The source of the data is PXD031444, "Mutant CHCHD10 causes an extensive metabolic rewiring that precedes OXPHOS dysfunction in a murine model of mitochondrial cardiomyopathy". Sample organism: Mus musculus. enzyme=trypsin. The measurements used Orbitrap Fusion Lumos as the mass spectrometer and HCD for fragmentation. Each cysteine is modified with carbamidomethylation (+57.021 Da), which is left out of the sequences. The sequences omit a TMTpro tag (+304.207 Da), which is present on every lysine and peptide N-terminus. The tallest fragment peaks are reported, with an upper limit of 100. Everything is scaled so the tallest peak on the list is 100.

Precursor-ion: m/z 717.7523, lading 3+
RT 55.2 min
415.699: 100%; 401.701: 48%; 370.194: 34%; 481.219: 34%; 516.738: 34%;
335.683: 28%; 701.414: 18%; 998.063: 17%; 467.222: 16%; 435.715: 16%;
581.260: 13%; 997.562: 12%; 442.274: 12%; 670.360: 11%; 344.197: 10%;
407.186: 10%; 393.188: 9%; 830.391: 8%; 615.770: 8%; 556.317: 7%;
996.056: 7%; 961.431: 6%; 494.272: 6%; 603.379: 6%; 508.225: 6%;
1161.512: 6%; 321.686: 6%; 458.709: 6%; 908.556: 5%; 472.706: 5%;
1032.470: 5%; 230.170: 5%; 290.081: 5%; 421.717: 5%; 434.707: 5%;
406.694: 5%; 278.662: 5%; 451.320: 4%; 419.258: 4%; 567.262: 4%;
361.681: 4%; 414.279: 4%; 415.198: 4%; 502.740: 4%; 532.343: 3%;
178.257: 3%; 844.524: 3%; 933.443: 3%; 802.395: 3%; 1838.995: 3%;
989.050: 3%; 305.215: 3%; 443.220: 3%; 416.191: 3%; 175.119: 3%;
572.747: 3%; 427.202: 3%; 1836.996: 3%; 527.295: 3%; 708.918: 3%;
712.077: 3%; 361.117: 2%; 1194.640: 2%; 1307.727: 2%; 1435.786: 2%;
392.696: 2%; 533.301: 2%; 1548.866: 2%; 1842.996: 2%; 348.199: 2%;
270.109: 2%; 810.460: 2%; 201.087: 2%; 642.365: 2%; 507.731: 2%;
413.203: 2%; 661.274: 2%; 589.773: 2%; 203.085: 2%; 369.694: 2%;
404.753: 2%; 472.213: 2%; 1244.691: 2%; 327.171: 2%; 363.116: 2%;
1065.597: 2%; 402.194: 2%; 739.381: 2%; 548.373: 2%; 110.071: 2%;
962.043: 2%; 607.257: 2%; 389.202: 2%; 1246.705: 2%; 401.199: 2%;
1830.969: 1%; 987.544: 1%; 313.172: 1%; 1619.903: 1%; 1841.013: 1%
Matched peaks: 175.119 (y1 +R); 404.753 (y4(2+) +SNK); 1065.597 (y6 +QE); 533.301 (y6(2+)); 1194.640 (y7 +E); 1307.727 (y8 +L); 1435.786 (y9 +Q); 1548.866 (y10 +L); 1619.903 (y11 +A); 810.460 (y11(2+)); 419.258 (b1 +N); 532.343 (b2 +L); 603.379 (b3 +A); 844.524 (b5 +LQ); 712.077 (p-NH3(3+)); 305.215 (tag ion)
Possible identities: {"NLALQLEQESNKR": "90%"}
Modified residues: only the fixed ones; Elemental formula: C80[13C]14H161N23[15N]4O29; Calculated monoisotopic mass: 2150.2305 Da; Share of listed intensity explained: 6%; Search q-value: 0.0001; Source protein: Rho-associated protein kinase 1 (Rock1, P70335); Neutral mass: 2150.235 Da; Stretches of unproven order: Q8-E9, S10-K12